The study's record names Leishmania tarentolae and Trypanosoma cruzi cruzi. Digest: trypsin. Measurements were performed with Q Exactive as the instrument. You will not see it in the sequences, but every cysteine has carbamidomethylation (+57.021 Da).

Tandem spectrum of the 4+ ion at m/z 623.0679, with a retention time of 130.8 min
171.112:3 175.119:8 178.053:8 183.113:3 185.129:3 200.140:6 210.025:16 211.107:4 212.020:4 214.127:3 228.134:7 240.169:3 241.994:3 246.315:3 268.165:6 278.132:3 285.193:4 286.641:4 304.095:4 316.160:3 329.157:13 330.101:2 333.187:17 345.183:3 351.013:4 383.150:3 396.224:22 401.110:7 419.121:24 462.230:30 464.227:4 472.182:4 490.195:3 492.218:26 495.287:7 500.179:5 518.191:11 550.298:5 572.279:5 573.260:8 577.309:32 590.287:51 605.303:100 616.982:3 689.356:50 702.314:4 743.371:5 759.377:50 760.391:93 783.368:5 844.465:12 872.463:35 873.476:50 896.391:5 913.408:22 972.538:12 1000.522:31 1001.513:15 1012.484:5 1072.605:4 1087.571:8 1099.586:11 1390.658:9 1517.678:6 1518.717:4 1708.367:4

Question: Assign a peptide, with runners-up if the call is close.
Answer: RGDYIPGLQVDGMDVLAVQEGTR
Probability correct: 99%

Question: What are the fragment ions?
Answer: 175.119 = y1 | 333.187 = y3 | 462.230 = y4 | 590.287 = y5 | 689.356 = y6 | 345.183 = y6 2+ | 760.391 = y7 | 873.476 = y8 | 972.538 = y9 | 1087.571 = y10 | 1390.658 = y13 | 214.127 = b2 | 329.157 = b3 | 492.218 = b4 | 605.303 = b5 | 759.377 = b7 | 872.463 = b8 | 1000.522 = b9 | 1099.586 = b10 | 550.298 = b10 2+ | 316.160 = y3-NH3 | 572.279 = y5-H2O | 573.260 = y5-NH3 | 286.641 = y5-H2O 2+ | 743.371 = y7-NH3 | 464.227 = a4 | 577.309 = a5 | 844.465 = a8 | 171.112 = internal GL | 185.129 = internal LA | 200.140 = internal QV-CO | 228.134 = internal QV | 268.165 = internal IPG | 304.095 = internal DGM | 396.224 = internal PGLQ | 419.121 = internal DGMD